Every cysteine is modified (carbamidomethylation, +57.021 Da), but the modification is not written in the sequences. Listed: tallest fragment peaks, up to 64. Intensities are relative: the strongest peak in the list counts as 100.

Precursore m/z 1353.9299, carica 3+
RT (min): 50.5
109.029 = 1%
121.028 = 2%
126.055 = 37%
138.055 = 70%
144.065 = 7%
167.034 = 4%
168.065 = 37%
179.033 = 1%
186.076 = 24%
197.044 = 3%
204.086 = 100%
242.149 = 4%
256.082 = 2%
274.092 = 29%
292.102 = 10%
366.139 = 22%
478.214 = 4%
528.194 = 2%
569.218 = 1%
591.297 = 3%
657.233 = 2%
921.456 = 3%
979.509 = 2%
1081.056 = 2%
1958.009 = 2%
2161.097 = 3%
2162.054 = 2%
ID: LQLQALQQNGSSVLSEDK plus an N-glycan near 2102 Da; its composition is open, probability 90%
Precursor neutral mass: 4058.768 Da
Annotation:
ox HexNAc fragment	138.055
ox HexNAc fragment	144.065
ox HexNAc-2H2O	168.065
ox HexNAc-H2O	186.076
ox HexNAc	204.086
b2	242.149
ox HexHexNAc	366.139
y4	478.214
ox Hex2HexNAc	528.194
y5	591.297
y9	921.456
Y0++	979.509
Y1++	1081.056
Y0	1958.009
Y1	2161.097

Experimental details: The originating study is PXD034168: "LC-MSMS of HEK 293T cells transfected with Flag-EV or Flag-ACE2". The biological material was derived from Homo sapiens. Sample details: strain: HEK293T; material: cell lysate; genotype: Flag-ACE2 overexpression; treatment: bait: Flag-ACE2; extract: anti-FLAG M2 immunoprecipitation, whole gel lane. Proteins were cut into peptides with trypsin. The instrument in this experiment was Q Exactive HF; ions were fragmented by HCD.